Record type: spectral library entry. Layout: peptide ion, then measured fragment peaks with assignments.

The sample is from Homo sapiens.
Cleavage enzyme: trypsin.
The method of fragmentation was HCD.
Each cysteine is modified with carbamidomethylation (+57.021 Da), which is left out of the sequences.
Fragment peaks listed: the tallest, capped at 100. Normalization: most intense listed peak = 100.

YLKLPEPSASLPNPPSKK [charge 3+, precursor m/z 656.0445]
m_z=101.072 rel_int=4
m_z=110.072 rel_int=8
m_z=117.103 rel_int=17
m_z=120.082 rel_int=15
m_z=129.103 rel_int=48 ann=y1-H2O
m_z=131.119 rel_int=4
m_z=133.128 rel_int=5
m_z=136.077 rel_int=39 ann=Y immonium
m_z=137.117 rel_int=7
m_z=147.114 rel_int=7 ann=y1
m_z=167.083 rel_int=5 ann=internal PS-H2O
m_z=173.130 rel_int=6 ann=internal SL-CO
m_z=185.093 rel_int=4 ann=internal PS
m_z=199.109 rel_int=5 ann=internal PE-CO
m_z=201.125 rel_int=12 ann=internal SL
m_z=211.109 rel_int=12
m_z=212.104 rel_int=19 ann=internal PN
m_z=227.104 rel_int=15 ann=internal PE
m_z=228.136 rel_int=33
m_z=229.120 rel_int=13
m_z=238.120 rel_int=5
m_z=242.152 rel_int=7
m_z=242.187 rel_int=6 ann=internal LK
m_z=249.161 rel_int=33 ann=a2
m_z=254.151 rel_int=9 ann=internal ASL-H2O
m_z=256.176 rel_int=5
m_z=272.162 rel_int=8 ann=internal ASL
m_z=277.156 rel_int=15 ann=b2
m_z=299.174 rel_int=8
m_z=325.153 rel_int=7
m_z=343.199 rel_int=6
m_z=375.716 rel_int=5 ann=y7-NH3++
m_z=384.227 rel_int=33 ann=y7++
m_z=405.255 rel_int=5 ann=b3
m_z=410.244 rel_int=12 ann=internal PPSK
m_z=428.256 rel_int=6
m_z=438.238 rel_int=5
m_z=455.757 rel_int=6 ann=b8-H2O++
m_z=456.256 rel_int=7 ann=b8-NH3++
m_z=459.295 rel_int=6 ann=y4
m_z=464.764 rel_int=6 ann=b8++
m_z=468.283 rel_int=5 ann=internal KLPE
m_z=491.275 rel_int=4 ann=b9-H2O++
m_z=499.286 rel_int=4
m_z=500.272 rel_int=6
m_z=500.787 rel_int=5
m_z=518.337 rel_int=22 ann=b4
m_z=534.793 rel_int=11 ann=b10-H2O++
m_z=538.336 rel_int=5 ann=y5-H2O
m_z=543.796 rel_int=4 ann=b10++
m_z=546.341 rel_int=4
m_z=556.350 rel_int=63 ann=y5
m_z=611.848 rel_int=21 ann=y12++
m_z=621.337 rel_int=4 ann=internal PNPPSK
m_z=646.340 rel_int=4
m_z=650.332 rel_int=7
m_z=664.337 rel_int=4
m_z=670.397 rel_int=7 ann=y6
m_z=682.349 rel_int=4
m_z=692.449 rel_int=15
m_z=696.474 rel_int=5
m_z=723.409 rel_int=4
m_z=724.893 rel_int=15 ann=y14++
m_z=725.394 rel_int=17 ann=y14++ M+1
m_z=744.438 rel_int=14 ann=b6
m_z=747.404 rel_int=6
m_z=750.411 rel_int=6 ann=y7-NH3
m_z=751.388 rel_int=15
m_z=767.446 rel_int=100 ann=y7
m_z=781.437 rel_int=11 ann=y15++
m_z=792.430 rel_int=7
m_z=810.444 rel_int=6
m_z=845.486 rel_int=9 ann=y16++
m_z=845.990 rel_int=12 ann=y16++ M+1
m_z=855.519 rel_int=7
m_z=859.547 rel_int=5
m_z=860.477 rel_int=5
m_z=862.478 rel_int=4
m_z=864.485 rel_int=6
m_z=865.471 rel_int=4
m_z=880.541 rel_int=6 ann=y8
m_z=923.526 rel_int=5
m_z=961.525 rel_int=4
m_z=962.523 rel_int=5
m_z=965.521 rel_int=16
m_z=967.566 rel_int=17 ann=y9
m_z=984.490 rel_int=4
m_z=1038.598 rel_int=6 ann=y10
m_z=1039.622 rel_int=7
m_z=1068.582 rel_int=14 ann=b10-H2O
m_z=1083.557 rel_int=5
m_z=1086.587 rel_int=13 ann=b10
m_z=1112.589 rel_int=8
m_z=1125.641 rel_int=6 ann=y11
m_z=1199.687 rel_int=7 ann=b11
m_z=1213.643 rel_int=6
m_z=1222.690 rel_int=8 ann=y12
m_z=1223.690 rel_int=8 ann=y12 M+1
m_z=1327.705 rel_int=5
m_z=1328.674 rel_int=4
ID confidence: 0.99

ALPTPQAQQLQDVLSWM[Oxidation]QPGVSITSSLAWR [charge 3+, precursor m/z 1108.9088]
m_z=110.419 rel_int=1
m_z=115.055 rel_int=2
m_z=129.103 rel_int=5
m_z=130.065 rel_int=4
m_z=132.081 rel_int=5
m_z=155.082 rel_int=6 ann=internal PG
m_z=157.134 rel_int=2 ann=a2
m_z=159.092 rel_int=23 ann=W immonium
m_z=165.070 rel_int=4
m_z=171.114 rel_int=6 ann=internal PT-CO
m_z=175.120 rel_int=36 ann=y1
m_z=181.097 rel_int=3 ann=internal PT-H2O
m_z=184.074 rel_int=2
m_z=185.681 rel_int=2
m_z=199.109 rel_int=19 ann=internal PT
m_z=208.109 rel_int=2 ann=y3-NH3++
m_z=212.103 rel_int=3
m_z=218.683 rel_int=2
m_z=226.119 rel_int=14 ann=internal PQ
m_z=226.156 rel_int=4
m_z=253.098 rel_int=5
m_z=254.151 rel_int=3 ann=internal PGV
m_z=258.418 rel_int=2
m_z=259.049 rel_int=2
m_z=259.075 rel_int=4
m_z=274.088 rel_int=2
m_z=274.118 rel_int=3 ann=internal SW
m_z=276.102 rel_int=39 ann=internal M[Oxidation]Q
m_z=282.237 rel_int=2
m_z=323.174 rel_int=10
m_z=334.125 rel_int=10 ann=internal WM[Oxidation]
m_z=336.863 rel_int=2
m_z=337.188 rel_int=6
m_z=338.206 rel_int=3
m_z=344.174 rel_int=3 ann=y2-NH3
m_z=353.181 rel_int=3
m_z=353.574 rel_int=3
m_z=361.199 rel_int=37 ann=y2
m_z=383.230 rel_int=29 ann=b4
m_z=421.155 rel_int=11 ann=internal SWM[Oxidation]
m_z=424.222 rel_int=4 ann=internal PTPQ
m_z=425.218 rel_int=4 ann=internal PQAQ
m_z=432.237 rel_int=60 ann=y3
m_z=434.591 rel_int=3
m_z=436.255 rel_int=3
m_z=438.181 rel_int=4
m_z=462.183 rel_int=15 ann=internal WM[Oxidation]Q
m_z=545.320 rel_int=10 ann=y4
m_z=549.216 rel_int=16 ann=internal SWM[Oxidation]Q
m_z=590.325 rel_int=4 ann=b6-H2O
m_z=608.342 rel_int=5 ann=b6
m_z=623.318 rel_int=4 ann=internal PTPQAQ
m_z=632.353 rel_int=22 ann=y5
m_z=637.353 rel_int=14 ann=y12++
m_z=651.809 rel_int=3
m_z=662.295 rel_int=6
m_z=679.379 rel_int=4 ann=b7
m_z=719.387 rel_int=25 ann=y6
m_z=777.395 rel_int=4
m_z=794.414 rel_int=4
m_z=807.437 rel_int=3 ann=b8
m_z=808.447 rel_int=4
m_z=820.435 rel_int=56 ann=y7
m_z=909.442 rel_int=5
m_z=911.479 rel_int=3
m_z=915.452 rel_int=5
m_z=933.514 rel_int=23 ann=y8
m_z=934.531 rel_int=10
m_z=935.498 rel_int=12 ann=b9
m_z=1020.548 rel_int=100 ann=y9
m_z=1048.571 rel_int=6 ann=b10
m_z=1119.615 rel_int=5 ann=y10
m_z=1120.647 rel_int=3
m_z=1121.599 rel_int=4
m_z=1176.647 rel_int=17 ann=b11
m_z=1273.696 rel_int=91 ann=y12
m_z=1291.647 rel_int=8
m_z=1374.676 rel_int=4
m_z=1390.731 rel_int=12 ann=b13
m_z=1401.759 rel_int=16 ann=y13
m_z=1422.900 rel_int=4
m_z=1485.850 rel_int=4
m_z=1503.812 rel_int=11 ann=b14
m_z=1504.824 rel_int=13 ann=b14 M+1
m_z=1548.795 rel_int=4 ann=y14
m_z=1590.832 rel_int=8 ann=b15
ID confidence: 0.99